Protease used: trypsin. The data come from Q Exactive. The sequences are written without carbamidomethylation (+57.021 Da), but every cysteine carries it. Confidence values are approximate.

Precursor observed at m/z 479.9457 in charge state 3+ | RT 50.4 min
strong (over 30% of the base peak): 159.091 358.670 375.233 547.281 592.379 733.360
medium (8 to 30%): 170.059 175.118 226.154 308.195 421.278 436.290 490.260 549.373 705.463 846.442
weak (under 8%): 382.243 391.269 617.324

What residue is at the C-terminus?
R (arginine).

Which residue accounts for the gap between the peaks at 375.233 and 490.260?
Peak-to-peak difference 115.027; matches aspartate (D), residue mass 115.027.

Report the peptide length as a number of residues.
Residues: 13.

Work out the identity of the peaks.
mz,ion
175.118,y1
375.233,y3
490.260,y4
547.281,y5
733.360,y6
846.442,y7
382.243,b4
592.379,b6
705.463,b7
358.670,y6-NH3++
226.154,KP internal
308.195,PPI internal
421.278,PPII internal
436.290,KPPI internal
159.091,imm. W

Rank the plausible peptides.
1) GVKPPIIWGDVTR (0.99)

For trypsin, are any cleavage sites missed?
No.